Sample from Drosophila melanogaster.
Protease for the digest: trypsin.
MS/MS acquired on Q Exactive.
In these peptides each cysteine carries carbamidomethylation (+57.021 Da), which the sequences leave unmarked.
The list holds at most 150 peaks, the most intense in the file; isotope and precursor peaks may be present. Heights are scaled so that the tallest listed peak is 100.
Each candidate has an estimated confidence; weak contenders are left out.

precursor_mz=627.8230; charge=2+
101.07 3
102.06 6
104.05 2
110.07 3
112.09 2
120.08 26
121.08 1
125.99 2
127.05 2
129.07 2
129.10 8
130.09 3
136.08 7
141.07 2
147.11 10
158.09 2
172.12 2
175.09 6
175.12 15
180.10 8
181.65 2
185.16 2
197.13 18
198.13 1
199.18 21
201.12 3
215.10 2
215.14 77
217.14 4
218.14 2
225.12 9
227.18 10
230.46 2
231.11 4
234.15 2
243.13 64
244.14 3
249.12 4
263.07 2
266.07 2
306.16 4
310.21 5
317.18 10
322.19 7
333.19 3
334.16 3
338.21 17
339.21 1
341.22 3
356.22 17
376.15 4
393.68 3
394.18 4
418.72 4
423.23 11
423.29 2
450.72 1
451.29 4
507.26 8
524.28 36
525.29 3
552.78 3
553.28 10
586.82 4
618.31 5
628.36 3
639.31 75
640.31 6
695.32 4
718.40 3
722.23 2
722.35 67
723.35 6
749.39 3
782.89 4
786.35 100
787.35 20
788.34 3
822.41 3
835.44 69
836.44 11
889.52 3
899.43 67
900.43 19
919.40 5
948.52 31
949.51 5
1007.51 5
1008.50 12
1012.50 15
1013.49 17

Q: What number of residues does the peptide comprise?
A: 10 amino acid residues.

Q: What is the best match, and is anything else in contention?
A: ELLLM(+15.99)DTTFR
Conf.: very high, 99%
Close rivals: none in contention

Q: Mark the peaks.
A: 102.06 -> a1 | 104.05 -> imm M | 112.09 -> imm R-NH3 | 120.08 -> imm F | 121.08 -> imm F M+1 | 158.09 -> y1-NH3 | 175.12 -> y1 | 199.18 -> int LL-CO | 215.14 -> a2 | 225.12 -> b2-H2O | 227.18 -> int LL | 231.11 -> int TF-H2O | 243.13 -> b2 | 244.14 -> b2 M+1 | 249.12 -> int TF | 263.07 -> int M(+15.99)D | 322.19 -> y2 | 338.21 -> b3-H2O | 356.22 -> b3 | 376.15 -> int LM(+15.99)D | 393.68 -> y6++ | 423.23 -> y3 | 451.29 -> b4-H2O | 507.26 -> y4-NH3 | 524.28 -> y4 | 525.29 -> y4 M+1 | 639.31 -> y5 | 640.31 -> y5 M+1 | 722.35 -> y6-CH4SO | 723.35 -> y6-CH4SO M+1 | 786.35 -> y6 | 787.35 -> y6 M+1 | 899.43 -> y7 | 900.43 -> y7 M+1 | 948.52 -> y8-CH4SO | 949.51 -> y8-CH4SO M+1 | 1012.50 -> y8

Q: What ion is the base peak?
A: For m/z 786.35, the assignment is y6: the last 6 residues (MDTTFR), charge 1+.

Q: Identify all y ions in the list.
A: y1, y2, y3, y4, y5, y6, y7 and y8.

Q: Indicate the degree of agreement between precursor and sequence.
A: Error in ppm: -0.9 (calculated m/z 627.8236).

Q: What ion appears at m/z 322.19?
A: The ion y2 gives the peak at m/z 322.19; it corresponds to the last 2 residues (FR), charge 1+.